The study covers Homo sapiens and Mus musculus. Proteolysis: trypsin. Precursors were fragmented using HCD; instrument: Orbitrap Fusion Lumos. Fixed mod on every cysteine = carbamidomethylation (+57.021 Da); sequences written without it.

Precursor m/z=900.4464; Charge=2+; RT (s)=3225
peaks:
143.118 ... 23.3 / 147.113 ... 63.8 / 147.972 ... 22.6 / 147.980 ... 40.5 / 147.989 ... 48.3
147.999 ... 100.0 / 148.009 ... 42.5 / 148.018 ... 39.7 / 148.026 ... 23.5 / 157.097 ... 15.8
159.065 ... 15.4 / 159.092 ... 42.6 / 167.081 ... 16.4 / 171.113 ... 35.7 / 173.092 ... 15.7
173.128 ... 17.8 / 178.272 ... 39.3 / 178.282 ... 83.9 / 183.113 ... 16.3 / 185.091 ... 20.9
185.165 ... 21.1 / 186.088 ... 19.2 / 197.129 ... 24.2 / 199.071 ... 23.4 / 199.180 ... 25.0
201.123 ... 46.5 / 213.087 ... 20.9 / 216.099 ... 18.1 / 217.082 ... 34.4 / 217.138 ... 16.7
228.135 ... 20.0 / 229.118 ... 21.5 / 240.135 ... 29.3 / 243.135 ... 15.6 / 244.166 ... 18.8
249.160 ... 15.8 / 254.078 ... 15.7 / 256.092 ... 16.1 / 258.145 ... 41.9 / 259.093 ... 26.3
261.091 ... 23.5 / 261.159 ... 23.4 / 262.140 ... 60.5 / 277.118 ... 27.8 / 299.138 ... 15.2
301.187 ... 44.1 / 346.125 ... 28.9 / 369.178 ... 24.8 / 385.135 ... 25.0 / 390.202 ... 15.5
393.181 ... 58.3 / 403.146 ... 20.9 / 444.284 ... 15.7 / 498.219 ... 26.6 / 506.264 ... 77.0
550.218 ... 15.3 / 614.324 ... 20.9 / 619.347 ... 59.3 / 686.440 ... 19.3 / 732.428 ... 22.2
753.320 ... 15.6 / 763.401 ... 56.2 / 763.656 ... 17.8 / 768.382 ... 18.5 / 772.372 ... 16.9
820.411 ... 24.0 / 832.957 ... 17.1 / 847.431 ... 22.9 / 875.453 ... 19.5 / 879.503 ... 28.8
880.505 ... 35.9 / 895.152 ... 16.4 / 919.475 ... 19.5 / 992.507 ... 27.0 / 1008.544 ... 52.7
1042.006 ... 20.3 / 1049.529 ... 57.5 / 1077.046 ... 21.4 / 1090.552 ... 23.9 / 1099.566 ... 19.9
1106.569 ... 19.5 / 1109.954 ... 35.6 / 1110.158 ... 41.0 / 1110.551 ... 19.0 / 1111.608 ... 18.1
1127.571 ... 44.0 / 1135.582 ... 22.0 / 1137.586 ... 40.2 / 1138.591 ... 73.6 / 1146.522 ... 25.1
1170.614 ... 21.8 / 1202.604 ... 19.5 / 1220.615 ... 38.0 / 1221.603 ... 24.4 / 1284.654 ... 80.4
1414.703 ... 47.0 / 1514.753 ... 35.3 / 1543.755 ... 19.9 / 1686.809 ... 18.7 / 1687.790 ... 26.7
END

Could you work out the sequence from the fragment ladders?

The precursor's neutral mass is 1798.878 Da, given m/z 900.4464 and charge 2+.

The y ladder begins at 19.018 (water plus a proton) and is read from the C-terminus:
y1 147.113: +128.095 = K
y2 262.140: +115.027 = D
y3 393.181: +131.041 = M
y4 506.264: +113.083 = L/I
y5 619.347: +113.083 = L/I
y6 732.428: +113.081 = L/I
y7 879.503: +147.075 = F
y8 1008.544: +129.041 = E
y9 1137.586: +129.042 = E
y10 1284.654: +147.068 = F
Last y -> MH+ (whole peptide): 515.23 = an unread stretch

b ladder as read from the N-terminus, with a proton (1.007) as the base:
b2 171.113: +170.106 = possibly A + V, or G + L/I
b3 258.145: +87.032 = S

Given the precursor mass, the b ion at 258.145 and the y ion at 1284.654 break bonds that are 258.09 apart: a mass that would fit E + E

Reading, N- to C-terminus: [170.106]S[258.09]FEEFLLLMDK (unresolved stretches are given as masses). Each L may be isoleucine.

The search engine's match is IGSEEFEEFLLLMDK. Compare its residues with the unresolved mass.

170.106 Da is IG, whose residues add up to 170.106.
258.09 Da is EE, whose residues add up to 258.085.
Peptide mass: 1798.870 Da (calculated).

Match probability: 99%
Interpreted peaks:
143.118,a_2
147.113,y_1
171.113,b_2
240.135,b_3-H2O
258.145,b_3
262.140,y_2
346.125,SEE internal
369.178,b_4-H2O
390.202,EFL internal
393.181,y_3
403.146,GSEE internal
498.219,b_5-H2O
506.264,y_4
619.347,y_5
732.428,y_6
879.503,y_7
1008.544,y_8
1137.586,y_9
1284.654,y_10